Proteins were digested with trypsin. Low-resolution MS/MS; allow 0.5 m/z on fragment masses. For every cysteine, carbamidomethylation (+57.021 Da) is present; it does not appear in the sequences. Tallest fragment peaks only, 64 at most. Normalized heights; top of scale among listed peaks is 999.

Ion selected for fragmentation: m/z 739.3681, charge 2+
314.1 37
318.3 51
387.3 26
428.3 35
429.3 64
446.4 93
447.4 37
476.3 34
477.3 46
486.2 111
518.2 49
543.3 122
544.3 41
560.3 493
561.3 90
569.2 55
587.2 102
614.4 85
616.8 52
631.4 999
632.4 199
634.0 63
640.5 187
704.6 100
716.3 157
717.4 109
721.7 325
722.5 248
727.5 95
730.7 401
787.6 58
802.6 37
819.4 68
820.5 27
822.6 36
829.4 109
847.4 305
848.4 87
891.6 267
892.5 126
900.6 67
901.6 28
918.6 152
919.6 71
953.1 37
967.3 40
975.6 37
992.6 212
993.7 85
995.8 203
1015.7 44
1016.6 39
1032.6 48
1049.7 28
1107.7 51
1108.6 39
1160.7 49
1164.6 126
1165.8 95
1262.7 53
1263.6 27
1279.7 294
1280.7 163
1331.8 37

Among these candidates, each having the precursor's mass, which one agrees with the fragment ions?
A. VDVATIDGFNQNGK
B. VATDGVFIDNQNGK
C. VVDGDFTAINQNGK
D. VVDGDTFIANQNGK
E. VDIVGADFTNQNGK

VVDGDTFIANQNGK, labeled D. A count of matched b and y ions gives 13 for A, 10 for B, 14 for C, 18 for D and 9 for E.

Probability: 99%
Fragment ions: 631.4 (y6), 560.3 (y5), 730.7 (precursor-H2O 2+), 847.4 (b8), 1279.7 (y12), 891.6 (y8), 992.6 (y9), 632.4 (y6 isotope), 640.5 (y12 2+), 1280.7 (y12 isotope), 716.3 (b7-H2O), 918.6 (b9), 892.5 (y8 isotope), 1164.6 (y11), 543.3 (y5-NH3), 486.2 (b5), 829.4 (b8-H2O), 587.2 (b6), 727.5 (y7-NH3), 1165.8 (y11 isotope), 446.4 (y4), 561.3 (y5 isotope), 848.4 (b8 isotope), 614.4 (y6-NH3), 993.7 (y9 isotope), 919.6 (b9 isotope), 819.4 (a8), 900.6 (b9-H2O), 429.3 (y4-NH3), 569.2 (b6-H2O), 1262.7 (y12-NH3), 318.3 (y3), 1107.7 (y10), 1160.7 (b11), 1032.6 (b10), 544.3 (y5-NH3 isotope), 1108.6 (y10 isotope), 447.4 (y4 isotope), 1331.8 (b13), 314.1 (b3), 975.6 (y9-NH3), 428.3 (y4-H2O), 901.6 (b9-H2O isotope), 1263.6 (y12-NH3 isotope)